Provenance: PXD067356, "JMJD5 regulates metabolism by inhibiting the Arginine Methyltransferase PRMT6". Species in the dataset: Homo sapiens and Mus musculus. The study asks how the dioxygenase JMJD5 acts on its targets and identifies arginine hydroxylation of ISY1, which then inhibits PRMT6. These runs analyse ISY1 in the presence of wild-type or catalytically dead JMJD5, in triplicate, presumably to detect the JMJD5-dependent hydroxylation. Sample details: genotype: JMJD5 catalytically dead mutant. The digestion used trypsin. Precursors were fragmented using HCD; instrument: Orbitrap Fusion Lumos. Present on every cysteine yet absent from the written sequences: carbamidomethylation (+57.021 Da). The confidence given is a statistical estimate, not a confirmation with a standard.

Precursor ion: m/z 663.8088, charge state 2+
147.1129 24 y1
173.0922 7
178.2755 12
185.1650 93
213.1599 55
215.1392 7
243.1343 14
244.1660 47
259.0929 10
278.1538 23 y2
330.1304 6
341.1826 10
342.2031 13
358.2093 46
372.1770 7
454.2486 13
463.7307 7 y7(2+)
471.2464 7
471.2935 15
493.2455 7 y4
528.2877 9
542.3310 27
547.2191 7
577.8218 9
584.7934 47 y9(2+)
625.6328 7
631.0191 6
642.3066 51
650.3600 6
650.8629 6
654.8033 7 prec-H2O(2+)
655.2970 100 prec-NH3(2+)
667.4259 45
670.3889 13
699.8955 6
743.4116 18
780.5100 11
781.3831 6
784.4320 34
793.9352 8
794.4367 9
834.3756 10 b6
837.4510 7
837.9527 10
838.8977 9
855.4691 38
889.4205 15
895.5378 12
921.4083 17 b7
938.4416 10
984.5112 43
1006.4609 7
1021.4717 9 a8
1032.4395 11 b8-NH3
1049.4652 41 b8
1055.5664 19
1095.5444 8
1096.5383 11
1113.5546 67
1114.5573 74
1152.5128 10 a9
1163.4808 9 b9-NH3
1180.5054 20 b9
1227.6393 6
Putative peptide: [Carbamyl]-DLERYNSQMK
Reliability: 0.70
Could also be: another sequence or form (0.30)